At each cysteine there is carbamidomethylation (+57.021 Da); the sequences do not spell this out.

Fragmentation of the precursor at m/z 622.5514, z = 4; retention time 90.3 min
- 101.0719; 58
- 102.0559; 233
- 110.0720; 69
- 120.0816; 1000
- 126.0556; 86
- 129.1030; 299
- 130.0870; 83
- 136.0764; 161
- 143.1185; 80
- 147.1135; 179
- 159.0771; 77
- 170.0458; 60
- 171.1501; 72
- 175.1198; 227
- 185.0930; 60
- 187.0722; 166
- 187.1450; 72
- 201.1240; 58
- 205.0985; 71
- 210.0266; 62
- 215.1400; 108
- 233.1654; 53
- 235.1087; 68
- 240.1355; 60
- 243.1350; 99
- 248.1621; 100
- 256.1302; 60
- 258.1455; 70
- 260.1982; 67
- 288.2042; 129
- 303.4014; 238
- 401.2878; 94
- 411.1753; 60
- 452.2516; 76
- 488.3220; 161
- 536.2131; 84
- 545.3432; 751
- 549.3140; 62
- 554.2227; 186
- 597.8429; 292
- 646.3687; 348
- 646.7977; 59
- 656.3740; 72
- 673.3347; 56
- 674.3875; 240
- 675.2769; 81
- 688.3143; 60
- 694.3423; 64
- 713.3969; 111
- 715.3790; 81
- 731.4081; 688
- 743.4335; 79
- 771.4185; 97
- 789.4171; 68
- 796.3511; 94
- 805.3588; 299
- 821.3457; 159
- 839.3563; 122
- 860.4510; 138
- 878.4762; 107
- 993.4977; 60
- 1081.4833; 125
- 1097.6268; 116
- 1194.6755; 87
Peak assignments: 175.1198 (y1); 288.2042 (y2); 401.2878 (y3); 488.3220 (y4); 545.3432 (y5); 674.3875 (y6); 731.4081 (y7); 878.4762 (y8); 993.4977 (y9); 675.2769 (b5); 646.7977 (b11²⁺); 805.3588 (b14²⁺); 656.3740 (y6-H2O); 713.3969 (y7-H2O); 688.3143 (b12-H2O²⁺); 796.3511 (b14-H2O²⁺); 102.0559 (a1); 159.0771 (GE-CO internal); 187.0722 (GE internal); 201.1240 (SL internal); 205.0985 (FG internal); 240.1355 (KE-H2O internal); 258.1455 (KE internal); 120.0816 (imm. F)
Putative peptide: EMREESKETTATTDFGEGSLLR (99%)
Molecular formula: C102H167N29O41S
Theoretical neutral mass: 2486.1595 Da
Error: +6.8 ppm
Explained intensity: 53%
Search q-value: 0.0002
Protein match: Heat shock protein 75 kDa, mitochondrial (Trap1, A1Z6L9)
Location: 542-563

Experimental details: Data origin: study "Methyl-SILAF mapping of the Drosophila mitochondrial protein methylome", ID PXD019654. The sample comes from Drosophila melanogaster. The enzyme used for digestion was trypsin. The data were collected using HCD fragmentation.